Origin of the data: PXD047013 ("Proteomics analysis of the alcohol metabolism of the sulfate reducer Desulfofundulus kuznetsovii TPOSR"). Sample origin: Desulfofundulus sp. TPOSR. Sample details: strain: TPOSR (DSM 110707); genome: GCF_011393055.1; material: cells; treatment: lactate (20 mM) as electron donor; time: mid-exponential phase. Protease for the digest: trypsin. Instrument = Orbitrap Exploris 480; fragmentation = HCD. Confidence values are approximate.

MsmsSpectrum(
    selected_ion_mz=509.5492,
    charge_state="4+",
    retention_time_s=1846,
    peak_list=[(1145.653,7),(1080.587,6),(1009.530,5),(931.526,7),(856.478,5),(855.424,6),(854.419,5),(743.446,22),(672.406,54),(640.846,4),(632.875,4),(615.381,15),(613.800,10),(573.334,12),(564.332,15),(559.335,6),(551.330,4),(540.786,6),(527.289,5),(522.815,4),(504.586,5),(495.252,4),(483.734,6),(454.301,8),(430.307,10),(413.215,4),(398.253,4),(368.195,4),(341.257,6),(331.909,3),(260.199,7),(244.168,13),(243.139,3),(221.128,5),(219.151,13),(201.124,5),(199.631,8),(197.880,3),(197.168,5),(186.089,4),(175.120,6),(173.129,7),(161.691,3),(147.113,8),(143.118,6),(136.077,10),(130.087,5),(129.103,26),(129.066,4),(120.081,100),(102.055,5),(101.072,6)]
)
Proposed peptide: KVLKEEFGITFAGGQGILK [high, 99%]
Share of listed intensity explained: 63%
Cleavages seen: 10 of 18
Source protein: Aspartate aminotransferase (SAMN02745219_03141, A0A1M6LFM0)
Location: 312-330
Precursor neutral mass: 2034.168 Da
Residues whose order the peaks leave open: K1-L3, K4-G8, G14-Q15, G16-I17
Annotation:
Q immonium 101.072
E immonium 102.055
F immonium 120.081
internal-AG 129.066
y1-18 129.103
y1-17 130.087
y1 147.113
internal-GQ 186.089
y2 260.199
b3 341.257
y4 430.307
b9^2 522.815
b10-18^2 564.332
b10^2 573.334
y6 615.381
y7 672.406
y8 743.446
b7-18 856.478
b8 931.526
b10 1145.653